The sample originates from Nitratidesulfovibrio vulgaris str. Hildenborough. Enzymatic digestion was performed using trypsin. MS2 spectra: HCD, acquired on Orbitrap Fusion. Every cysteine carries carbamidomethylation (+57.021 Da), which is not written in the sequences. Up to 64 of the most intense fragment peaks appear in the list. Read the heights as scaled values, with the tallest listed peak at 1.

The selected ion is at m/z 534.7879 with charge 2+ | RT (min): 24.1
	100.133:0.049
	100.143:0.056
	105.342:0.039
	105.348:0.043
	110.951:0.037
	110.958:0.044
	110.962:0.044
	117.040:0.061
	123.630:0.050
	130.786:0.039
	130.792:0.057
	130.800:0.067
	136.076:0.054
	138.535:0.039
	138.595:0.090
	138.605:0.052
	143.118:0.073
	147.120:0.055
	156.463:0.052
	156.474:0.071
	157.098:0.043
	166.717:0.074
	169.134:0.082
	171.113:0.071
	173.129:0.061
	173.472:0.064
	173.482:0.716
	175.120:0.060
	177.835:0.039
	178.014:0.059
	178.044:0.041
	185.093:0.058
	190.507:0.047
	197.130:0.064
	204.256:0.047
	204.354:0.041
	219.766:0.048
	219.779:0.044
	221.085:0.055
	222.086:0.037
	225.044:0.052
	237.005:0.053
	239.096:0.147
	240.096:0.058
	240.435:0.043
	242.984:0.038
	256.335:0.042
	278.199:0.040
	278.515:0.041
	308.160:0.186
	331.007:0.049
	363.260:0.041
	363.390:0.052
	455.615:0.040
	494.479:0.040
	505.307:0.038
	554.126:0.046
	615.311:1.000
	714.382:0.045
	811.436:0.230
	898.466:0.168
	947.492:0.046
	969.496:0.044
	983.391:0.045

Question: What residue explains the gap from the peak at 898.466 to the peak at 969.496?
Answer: The distance between the peaks is 71.030, which fits the residue mass of alanine (A), 71.037.

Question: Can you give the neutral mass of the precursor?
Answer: With 1.00728 as the proton mass, (m/z − 1.00728) × 2 = 1067.561 Da.

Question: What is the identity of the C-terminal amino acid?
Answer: R (arginine).

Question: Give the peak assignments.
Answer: 143.118 -> a2 | 171.113 -> b2 | 175.120 -> y1 | 308.160 -> y5^2 | 615.311 -> y5 | 714.382 -> y6 | 811.436 -> y7 | 898.466 -> y8 | 969.496 -> y9

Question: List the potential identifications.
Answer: VASPVPVEDR
Est. probability: 99%

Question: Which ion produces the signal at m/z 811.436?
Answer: The ion observed at m/z 811.436 is y7. It represents the last 7 residues (PVPVEDR), charge 1+.

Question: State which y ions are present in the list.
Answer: y1, y5, y6, y7, y8 and y9.

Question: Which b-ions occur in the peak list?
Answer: b2.

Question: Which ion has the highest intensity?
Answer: m/z 615.311 is due to y5, that is, the last 5 residues (PVEDR), charge 1+.